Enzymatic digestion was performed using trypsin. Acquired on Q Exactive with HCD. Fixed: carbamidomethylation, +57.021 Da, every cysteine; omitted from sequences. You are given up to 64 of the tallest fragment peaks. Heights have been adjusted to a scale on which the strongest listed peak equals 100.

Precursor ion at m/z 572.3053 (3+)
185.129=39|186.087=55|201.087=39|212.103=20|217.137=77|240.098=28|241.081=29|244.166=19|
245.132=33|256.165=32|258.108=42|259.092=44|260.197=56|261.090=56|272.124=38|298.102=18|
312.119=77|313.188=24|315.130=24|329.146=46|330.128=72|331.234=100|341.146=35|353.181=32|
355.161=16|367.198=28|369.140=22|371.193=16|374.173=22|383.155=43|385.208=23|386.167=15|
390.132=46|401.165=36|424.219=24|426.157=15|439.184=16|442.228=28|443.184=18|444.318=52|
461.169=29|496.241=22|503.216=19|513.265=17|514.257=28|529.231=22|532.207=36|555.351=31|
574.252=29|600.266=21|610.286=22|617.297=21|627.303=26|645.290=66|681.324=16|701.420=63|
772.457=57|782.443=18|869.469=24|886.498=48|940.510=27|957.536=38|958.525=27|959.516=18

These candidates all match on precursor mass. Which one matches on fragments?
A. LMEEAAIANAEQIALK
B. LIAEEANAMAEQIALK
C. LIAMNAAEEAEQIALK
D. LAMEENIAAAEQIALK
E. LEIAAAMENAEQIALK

A. Matching b and y ions: 12 for A, 5 for B, 5 for C, 7 for D and 6 for E.

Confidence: confident
Fragment matches: 260.197: y2 +LK | 331.234: y3 +A | 444.318: y4 +I | 701.420: y6 +EQ | 772.457: y7 +A | 886.498: y8 +N | 957.536: y9 +A | 245.132: b2 +LM | 374.173: b3 +E | 503.216: b4 +E | 574.252: b5 +A | 645.290: b6 +A | 555.351: y5-NH3 | 869.469: y8-NH3 | 940.510: y9-NH3 | 217.137: a2 | 617.297: a6 | 256.165: internal AAI | 272.124: internal EAA | 312.119: internal EEA-H2O | 313.188: internal QIA | 315.130: internal NAE | 329.146: internal AEQ | 330.128: internal EEA | 353.181: internal EQI-H2O | 371.193: internal EQI | 385.208: internal EAAI | 386.167: internal ANAE | 390.132: internal MEE | 401.165: internal EEAA | 442.228: internal AEQI | 461.169: internal MEEA